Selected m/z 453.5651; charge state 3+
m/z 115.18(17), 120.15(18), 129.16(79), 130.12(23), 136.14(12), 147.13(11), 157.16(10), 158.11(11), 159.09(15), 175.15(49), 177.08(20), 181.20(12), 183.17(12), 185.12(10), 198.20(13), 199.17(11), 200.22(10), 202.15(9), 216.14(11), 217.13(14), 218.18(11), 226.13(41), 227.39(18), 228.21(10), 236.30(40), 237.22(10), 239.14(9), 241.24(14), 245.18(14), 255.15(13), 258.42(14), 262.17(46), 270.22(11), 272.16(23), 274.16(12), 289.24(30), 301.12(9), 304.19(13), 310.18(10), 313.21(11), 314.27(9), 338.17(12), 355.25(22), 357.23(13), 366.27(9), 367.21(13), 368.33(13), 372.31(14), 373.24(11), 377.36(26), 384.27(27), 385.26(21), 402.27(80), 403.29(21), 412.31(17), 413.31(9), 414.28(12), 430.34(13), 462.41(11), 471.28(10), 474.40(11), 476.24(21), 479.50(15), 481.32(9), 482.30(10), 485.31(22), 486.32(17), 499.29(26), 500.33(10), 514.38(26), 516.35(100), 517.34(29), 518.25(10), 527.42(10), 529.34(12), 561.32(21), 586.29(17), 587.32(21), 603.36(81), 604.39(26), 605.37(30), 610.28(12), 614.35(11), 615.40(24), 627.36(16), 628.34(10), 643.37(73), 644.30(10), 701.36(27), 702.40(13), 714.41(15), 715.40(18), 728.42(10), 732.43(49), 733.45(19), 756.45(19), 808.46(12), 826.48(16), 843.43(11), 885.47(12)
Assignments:
175.15 y(1)
289.24 y(2)
516.35 y(4)
603.36 y(5)
732.43 y(6)
216.14 b(2)
499.29 b(4)
627.36 b(5)
756.45 b(6)
843.43 b(7)
157.16 y(1)-H2O
158.11 y(1)-NH3
272.16 y(2)-NH3
198.20 b(2)-H2O
481.32 b(4)-H2O
482.30 b(4)-NH3
384.27 b(3)-H2O or y(3)-H2O
402.27 y(3) or b(3)
479.50 y(8)++ or b(8)++
159.09 imm(W)
500.33 b(4) iso1
517.34 y(4) iso1
604.39 y(5) iso1
733.45 y(6) iso1
Interpretation: KSWPQESNLNR, 99%
Formula: C58H91N19O19; Matched intensity: 35%; Bond coverage: 7 of 10; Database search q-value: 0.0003; Source protein: Condensin-2 complex subunit D3 (NCAPD3, P42695); Residues: 149-159; Species: Homo sapiens; Precursor neutral mass: 1357.673 Da; Residues the ladder does not order: K1-S2, W3-P4, N8-L9

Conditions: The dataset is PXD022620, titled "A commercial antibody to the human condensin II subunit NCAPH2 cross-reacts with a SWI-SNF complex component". The sample was sourced from Homo sapiens. Sample conditions: extract: on-bead tryptic digest of immunoprecipitate; method: Orbitrap Fusion. Digestion of the proteins employed trypsin. Precursors were fragmented using HCD. MS2 resolution: low (0.5 m/z tolerance).